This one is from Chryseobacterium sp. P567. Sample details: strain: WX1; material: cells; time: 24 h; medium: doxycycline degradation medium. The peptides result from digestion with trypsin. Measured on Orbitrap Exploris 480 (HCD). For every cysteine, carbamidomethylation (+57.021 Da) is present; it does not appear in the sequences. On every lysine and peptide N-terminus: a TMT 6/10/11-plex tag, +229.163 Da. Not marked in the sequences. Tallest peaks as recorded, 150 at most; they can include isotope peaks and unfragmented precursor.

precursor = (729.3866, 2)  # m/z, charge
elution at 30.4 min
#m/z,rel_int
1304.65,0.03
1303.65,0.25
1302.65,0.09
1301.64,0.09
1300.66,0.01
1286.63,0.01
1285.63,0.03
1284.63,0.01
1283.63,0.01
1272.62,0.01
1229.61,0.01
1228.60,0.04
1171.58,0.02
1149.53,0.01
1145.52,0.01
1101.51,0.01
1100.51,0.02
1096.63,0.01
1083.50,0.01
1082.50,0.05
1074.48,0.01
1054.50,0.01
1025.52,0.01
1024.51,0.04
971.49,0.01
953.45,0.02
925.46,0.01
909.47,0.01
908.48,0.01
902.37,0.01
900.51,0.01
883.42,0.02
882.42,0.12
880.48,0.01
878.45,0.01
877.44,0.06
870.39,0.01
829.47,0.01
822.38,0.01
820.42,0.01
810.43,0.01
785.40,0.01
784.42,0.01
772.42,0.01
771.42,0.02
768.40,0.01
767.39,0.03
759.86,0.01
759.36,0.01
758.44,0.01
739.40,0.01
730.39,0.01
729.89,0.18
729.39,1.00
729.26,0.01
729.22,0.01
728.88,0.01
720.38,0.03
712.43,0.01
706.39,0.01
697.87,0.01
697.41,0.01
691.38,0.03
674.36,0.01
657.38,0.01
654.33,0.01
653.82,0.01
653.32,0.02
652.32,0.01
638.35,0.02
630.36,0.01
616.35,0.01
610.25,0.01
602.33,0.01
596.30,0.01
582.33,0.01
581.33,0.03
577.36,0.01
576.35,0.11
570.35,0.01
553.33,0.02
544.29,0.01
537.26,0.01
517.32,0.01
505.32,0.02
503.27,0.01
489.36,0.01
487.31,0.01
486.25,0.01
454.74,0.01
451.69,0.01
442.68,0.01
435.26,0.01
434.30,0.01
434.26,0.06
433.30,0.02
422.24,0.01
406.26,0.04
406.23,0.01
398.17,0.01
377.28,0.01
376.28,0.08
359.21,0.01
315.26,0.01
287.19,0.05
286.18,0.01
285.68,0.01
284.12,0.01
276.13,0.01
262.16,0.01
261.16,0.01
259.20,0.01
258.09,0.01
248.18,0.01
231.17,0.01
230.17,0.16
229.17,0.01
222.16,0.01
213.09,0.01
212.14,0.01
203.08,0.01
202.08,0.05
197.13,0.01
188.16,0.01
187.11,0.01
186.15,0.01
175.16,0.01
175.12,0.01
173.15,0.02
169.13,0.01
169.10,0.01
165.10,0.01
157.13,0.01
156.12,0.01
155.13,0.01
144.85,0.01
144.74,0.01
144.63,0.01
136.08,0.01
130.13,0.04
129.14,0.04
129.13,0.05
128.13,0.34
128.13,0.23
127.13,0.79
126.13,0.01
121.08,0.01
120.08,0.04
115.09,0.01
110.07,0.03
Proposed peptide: GFFGEDAEK (very high, 99%)
PTMs: only the fixed ones
Precursor mass error: -1.2 ppm
Matched intensity: 76%
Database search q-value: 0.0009
Source protein: Alkaline phosphatase family protein (EU348_04510, A0A411DJM1)
Residues: 372-380
Cleavage: one end was not made by the enzyme
Peak labels:
120.08 F immonium
121.08 F immonium M+1
126.13 reporter
127.13 reporter
128.13 reporter
128.13 reporter
129.13 reporter
129.14 reporter
130.13 reporter
230.17 intact tag
231.17 intact tag M+1
259.20 a1
287.19 b1
376.28 y1
377.28 y1 M+1
406.26 a2
434.26 b2
435.26 b2 M+1
487.31 y2-H2O
505.32 y2
553.33 a3
576.35 y3
577.36 y3 M+1
581.33 b3
582.33 b3 M+1
638.35 b4
674.36 y4-NH3
691.38 y4
720.38 precursor-H2O++
729.39 precursor++
729.89 precursor++ M+1
730.39 precursor++ M+2
739.40 a5
767.39 b5
768.40 b5 M+1
820.42 y5
877.44 y6
878.45 y6 M+1
882.42 b6
883.42 b6 M+1
925.46 a7
953.45 b7
1024.51 y7
1025.52 y7 M+1
1054.50 a8
1082.50 b8
1083.50 b8 M+1
1171.58 y8